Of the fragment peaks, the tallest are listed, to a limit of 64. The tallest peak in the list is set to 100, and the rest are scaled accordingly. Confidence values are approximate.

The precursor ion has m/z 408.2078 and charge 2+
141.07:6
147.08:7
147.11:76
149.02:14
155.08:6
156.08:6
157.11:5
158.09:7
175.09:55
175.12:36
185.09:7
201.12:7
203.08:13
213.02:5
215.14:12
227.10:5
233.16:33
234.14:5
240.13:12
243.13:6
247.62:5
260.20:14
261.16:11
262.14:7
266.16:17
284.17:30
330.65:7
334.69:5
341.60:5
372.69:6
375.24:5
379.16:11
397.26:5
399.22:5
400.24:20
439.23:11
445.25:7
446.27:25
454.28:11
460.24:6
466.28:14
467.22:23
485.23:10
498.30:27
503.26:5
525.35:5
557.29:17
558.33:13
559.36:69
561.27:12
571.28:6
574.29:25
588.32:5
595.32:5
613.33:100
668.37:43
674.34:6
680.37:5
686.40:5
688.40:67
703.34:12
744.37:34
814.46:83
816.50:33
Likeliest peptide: AMDTLHK [99%]
Mods: none
Formula: C34H58N10O11S
Monoisotopic mass: 814.4007 Da
Precursor mass error: +0.4 ppm
Intensity explained: 34%
Bonds covered: 6 of 6
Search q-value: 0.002
Protein match: Metastasis-associated protein MTA1 (MTA1, Q13330)
Protein positions: 254-260
Organism: Homo sapiens
Measured neutral mass: 814.401 Da
Residues whose order the peaks leave open: none
Explained peaks: 147.11 [y1] | 284.17 [y2] | 397.26 [y3] | 498.30 [y4] | 613.33 [y5] | 744.37 [y6] | 372.69 [y6 2+] | 203.08 [b2] | 266.16 [y2-H2O] | 595.32 [y5-H2O] | 175.09 [a2] | 467.22 [internal-DTLH]

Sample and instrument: organism=Homo sapiens. Sample conditions: strain: HCT116; material: cells; treatment: doxorubicin and biotin; dose: doxorubicin 1 µM; biotin 50 µM; time: 24 h; medium: McCoy's 5A with dialyzed FBS; extract: streptavidin enrichment of biotinylated proteins. The protease used was trypsin. Run on Q Exactive. Fragment m/z values are singly charged equivalents where a charge could be assigned, and as recorded otherwise.